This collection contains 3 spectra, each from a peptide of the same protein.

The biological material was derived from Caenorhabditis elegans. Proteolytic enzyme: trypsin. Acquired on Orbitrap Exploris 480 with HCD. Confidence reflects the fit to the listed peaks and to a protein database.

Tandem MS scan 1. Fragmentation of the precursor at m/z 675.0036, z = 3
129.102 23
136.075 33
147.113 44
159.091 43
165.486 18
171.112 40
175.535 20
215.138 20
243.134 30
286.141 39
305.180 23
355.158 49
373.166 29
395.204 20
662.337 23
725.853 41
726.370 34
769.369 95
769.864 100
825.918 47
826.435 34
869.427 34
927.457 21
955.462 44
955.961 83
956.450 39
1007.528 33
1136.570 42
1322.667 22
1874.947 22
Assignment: IGDSISGAWESTKDTAVSAK
How sure: 99%
Peak annotations:
- 129.102: y1-H2O
- 147.113: y1
- 159.091: imm(W)
- 171.112: b2
- 286.141: b3
- 305.180: y3
- 355.158: b4-H2O
- 373.166: b4
- 725.853: y14 2+
- 769.369: y15 2+
- 769.864: y15 2+ isotope
- 825.918: y16 2+
- 869.427: y17 2+
- 955.462: y19 2+
- 955.961: y19 2+ isotope
- 1007.528: y10
- 1136.570: y11
- 1322.667: y12

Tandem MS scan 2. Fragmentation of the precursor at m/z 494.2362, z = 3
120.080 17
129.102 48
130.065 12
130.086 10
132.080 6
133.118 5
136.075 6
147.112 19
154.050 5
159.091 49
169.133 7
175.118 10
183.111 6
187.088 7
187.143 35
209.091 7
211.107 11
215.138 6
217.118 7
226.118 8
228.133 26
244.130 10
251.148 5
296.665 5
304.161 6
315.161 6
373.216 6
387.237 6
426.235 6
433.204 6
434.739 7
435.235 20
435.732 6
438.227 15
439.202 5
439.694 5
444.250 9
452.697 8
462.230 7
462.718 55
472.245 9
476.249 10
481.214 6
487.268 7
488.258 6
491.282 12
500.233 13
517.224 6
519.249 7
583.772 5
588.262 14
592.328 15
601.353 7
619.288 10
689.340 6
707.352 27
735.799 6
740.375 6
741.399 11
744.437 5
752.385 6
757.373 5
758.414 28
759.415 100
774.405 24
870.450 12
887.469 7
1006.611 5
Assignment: DKASDAWDTTKDK
How sure: 99%
Peak annotations:
- 129.102: y1-H2O
- 130.086: y1-NH3
- 147.112: y1
- 159.091: imm(W)
- 226.118: b2-H2O
- 244.130: b2
- 296.665: y5 2+
- 491.282: y4
- 517.224: b5
- 583.772: y10 2+
- 588.262: b6
- 592.328: y5
- 619.288: y11 2+
- 689.340: y6-H2O
- 707.352: y6

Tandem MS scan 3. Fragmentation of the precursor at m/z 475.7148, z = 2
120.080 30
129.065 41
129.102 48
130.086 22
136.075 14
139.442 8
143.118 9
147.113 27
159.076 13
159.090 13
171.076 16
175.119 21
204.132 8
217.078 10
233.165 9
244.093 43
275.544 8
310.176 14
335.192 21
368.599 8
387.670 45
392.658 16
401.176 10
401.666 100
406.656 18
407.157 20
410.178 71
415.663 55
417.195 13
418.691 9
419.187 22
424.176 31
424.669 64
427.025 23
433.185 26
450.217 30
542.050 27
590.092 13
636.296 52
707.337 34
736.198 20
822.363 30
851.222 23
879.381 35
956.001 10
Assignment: AGDAWDSTK
How sure: 99%
Peak annotations:
- 129.065: b2
- 129.102: y1-H2O
- 130.086: y1-NH3
- 147.113: y1
- 159.090: imm(W)
- 244.093: b3
- 335.192: y3
- 433.185: y4-NH3
- 450.217: y4
- 636.296: y5
- 707.337: y6
- 822.363: y7
- 879.381: y8

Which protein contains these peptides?
Plant Late Embryo Abundant (LEA) related (lea-1, H2FLL1).

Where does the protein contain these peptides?
AGDAWDSTK (322-330), DKASDAWDTTKDK (451-463), IGDSISGAWESTKDTAVSAK (507-526).

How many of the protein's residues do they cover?
Sequence coverage is 3% (42 of 1397 residues).